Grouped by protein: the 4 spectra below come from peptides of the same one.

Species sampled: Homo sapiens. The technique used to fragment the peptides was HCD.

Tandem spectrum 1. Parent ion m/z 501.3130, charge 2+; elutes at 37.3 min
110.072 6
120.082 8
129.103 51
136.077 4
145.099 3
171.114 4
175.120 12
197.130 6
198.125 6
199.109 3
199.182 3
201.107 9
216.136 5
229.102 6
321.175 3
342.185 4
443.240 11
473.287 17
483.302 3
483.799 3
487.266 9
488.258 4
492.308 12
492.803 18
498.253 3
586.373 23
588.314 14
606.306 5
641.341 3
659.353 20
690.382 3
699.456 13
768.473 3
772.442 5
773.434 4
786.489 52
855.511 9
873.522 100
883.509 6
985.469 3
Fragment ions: 175.120 is y1+, 198.125 is b2-H2O+, 199.109 is b2-NH3+, 216.136 is b2+, 473.287 is y4+, 492.308 is prec-H2O++, 492.803 is prec-NH3++, 586.373 is y5+, 699.456 is y6+, 768.473 is y7-H2O+, 786.489 is y7+, 855.511 is y8-H2O+, 873.522 is y8+
Peptide: KSSLINALR
Confidence in the match: 0.99

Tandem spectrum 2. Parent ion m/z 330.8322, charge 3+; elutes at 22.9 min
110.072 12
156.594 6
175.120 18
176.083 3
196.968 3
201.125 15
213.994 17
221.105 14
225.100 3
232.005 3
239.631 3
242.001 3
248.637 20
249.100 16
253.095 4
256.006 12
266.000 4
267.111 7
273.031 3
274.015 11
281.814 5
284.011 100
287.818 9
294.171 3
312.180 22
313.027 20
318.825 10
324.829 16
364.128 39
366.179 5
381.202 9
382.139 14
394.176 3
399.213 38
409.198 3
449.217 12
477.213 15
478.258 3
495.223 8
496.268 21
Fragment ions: 110.072 is imm H, 156.594 is y2++, 175.120 is y1+, 225.100 is internal-SH, 239.631 is y4-H2O++, 248.637 is y4++, 249.100 is b2-H2O+, 253.095 is internal-HD, 267.111 is b2+, 287.818 is y7+++, 294.171 is y2-H2O+, 312.180 is y2+, 324.829 is prec-H2O+++, 364.128 is b3-H2O+, 366.179 is internal-HDL, 381.202 is y3-H2O+, 382.139 is b3+, 399.213 is y3+, 477.213 is b4-H2O+, 478.258 is y4-H2O+, 495.223 is b4+, 496.268 is y4+
Peptide: EHDLPSHR
Confidence in the match: 0.99

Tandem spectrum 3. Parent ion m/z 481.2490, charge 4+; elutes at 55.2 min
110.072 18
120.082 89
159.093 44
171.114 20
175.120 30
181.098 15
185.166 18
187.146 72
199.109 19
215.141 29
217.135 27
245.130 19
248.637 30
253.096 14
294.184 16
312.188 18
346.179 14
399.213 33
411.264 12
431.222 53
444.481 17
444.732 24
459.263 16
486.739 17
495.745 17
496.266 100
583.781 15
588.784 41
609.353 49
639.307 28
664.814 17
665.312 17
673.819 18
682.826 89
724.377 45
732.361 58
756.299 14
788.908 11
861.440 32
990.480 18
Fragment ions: 110.072 is imm H, 120.082 is imm F, 159.093 is imm W, 171.114 is internal-PT-CO, 175.120 is y1+, 181.098 is internal-PT-H2O, 187.146 is internal-TL-CO, 199.109 is internal-PT, 215.141 is internal-TL, 217.135 is a2+, 245.130 is b2+, 248.637 is y4++, 253.096 is internal-HD, 346.179 is b3+, 399.213 is y3+, 411.264 is internal-PTLV, 431.222 is y7++, 444.481 is y15++++, 444.732 is y15++++ 13C, 459.263 is b4+, 486.739 is y8-H2O++, 495.745 is y8++, 496.266 is y4+, 588.784 is y9++, 609.353 is y5+, 639.307 is y10++, 673.819 is y11-H2O++, 682.826 is y11++, 724.377 is y6+, 732.361 is y12++, 788.908 is y13++, 861.440 is y7+, 990.480 is y8+
Peptide: FPTLVSTWEHDLPSHR
Confidence in the match: 0.99

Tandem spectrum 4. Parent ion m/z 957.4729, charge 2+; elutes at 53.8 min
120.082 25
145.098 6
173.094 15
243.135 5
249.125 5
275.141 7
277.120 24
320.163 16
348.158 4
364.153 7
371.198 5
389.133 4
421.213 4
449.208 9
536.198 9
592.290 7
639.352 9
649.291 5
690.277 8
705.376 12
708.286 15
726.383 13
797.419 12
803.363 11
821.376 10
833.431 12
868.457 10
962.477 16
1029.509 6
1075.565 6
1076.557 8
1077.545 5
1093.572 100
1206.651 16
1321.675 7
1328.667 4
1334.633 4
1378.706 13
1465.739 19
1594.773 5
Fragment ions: 120.082 is imm F, 145.098 is a2+, 173.094 is b2+, 243.135 is y2-H2O+, 249.125 is internal-FE-CO, 277.120 is internal-FE, 320.163 is b3+, 348.158 is internal-AFE, 364.153 is internal-FES, 371.198 is y3-H2O+, 389.133 is internal-ESGD, 421.213 is a4+, 449.208 is b4+, 592.290 is internal-PQAASH, 639.352 is y5+, 690.277 is b7-H2O+, 708.286 is b7+, 726.383 is y6+, 797.419 is y7+, 803.363 is b8-H2O+, 821.376 is b8+, 868.457 is y8+, 1075.565 is y10-H2O+, 1093.572 is y10+, 1206.651 is y11+, 1321.675 is y12+, 1378.706 is y13+, 1465.739 is y14+, 1594.773 is y15+
Peptide: TAFESGDLPQAASHLQEL
Confidence in the match: 0.99

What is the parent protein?
Interferon-inducible GTPase 5 (IRGC, Q6NXR0).

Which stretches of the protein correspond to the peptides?
TAFESGDLPQAASHLQEL (29-46), KSSLINALR (67-75), FPTLVSTWEHDLPSHR (225-240), EHDLPSHR (233-240).

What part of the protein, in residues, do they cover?
Covered: 43 of 463 residues = 9%.